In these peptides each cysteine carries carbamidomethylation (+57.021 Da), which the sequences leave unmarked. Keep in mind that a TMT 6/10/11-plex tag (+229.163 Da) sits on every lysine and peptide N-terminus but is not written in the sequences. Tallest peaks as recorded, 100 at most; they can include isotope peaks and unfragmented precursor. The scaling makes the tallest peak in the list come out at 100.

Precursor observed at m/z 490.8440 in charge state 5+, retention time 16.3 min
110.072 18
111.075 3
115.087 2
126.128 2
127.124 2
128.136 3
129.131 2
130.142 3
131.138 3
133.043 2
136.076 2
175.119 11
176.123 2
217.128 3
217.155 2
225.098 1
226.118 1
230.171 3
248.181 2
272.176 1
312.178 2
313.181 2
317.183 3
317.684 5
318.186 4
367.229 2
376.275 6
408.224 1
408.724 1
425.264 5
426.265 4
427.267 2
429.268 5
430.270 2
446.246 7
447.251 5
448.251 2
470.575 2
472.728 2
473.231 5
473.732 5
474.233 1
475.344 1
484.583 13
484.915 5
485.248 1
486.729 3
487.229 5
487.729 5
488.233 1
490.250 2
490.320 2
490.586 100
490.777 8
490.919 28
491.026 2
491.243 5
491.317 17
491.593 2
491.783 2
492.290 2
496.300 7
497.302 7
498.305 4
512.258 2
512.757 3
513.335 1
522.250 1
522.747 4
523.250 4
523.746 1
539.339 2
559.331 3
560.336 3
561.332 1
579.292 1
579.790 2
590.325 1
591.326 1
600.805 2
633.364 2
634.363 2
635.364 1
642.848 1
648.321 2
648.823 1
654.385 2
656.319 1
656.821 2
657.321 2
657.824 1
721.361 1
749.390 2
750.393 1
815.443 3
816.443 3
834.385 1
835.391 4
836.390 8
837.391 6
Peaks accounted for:
110.072 → Imm-H
496.300 → y_2-NH3
376.275 → y_1
130.142 → tag reporter
131.138 → tag reporter
230.171 → cleaved tag
128.136 → tag reporter
111.075 → Imm-H 13C
127.124 → tag reporter
126.128 → tag reporter
129.131 → tag reporter
600.805 → y_8(2+)
136.076 → Imm-Y
367.229 → b_1
513.335 → y_2
Putative peptide: HQEFDNHINSYDHAHK (0.90)
Precursor error: -3.8 ppm; Share of listed intensity explained: 13%; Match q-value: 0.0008; Observed mass: 2449.184 Da

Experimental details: The sample under study is from Rattus norvegicus. Conditions of this sample: material: adenohypophysis; multiplexed conditions: negative control and GnRH (gonadorelin) treated. Digestion: trypsin. Fragmentation by HCD; spectra measured on Q Exactive HF.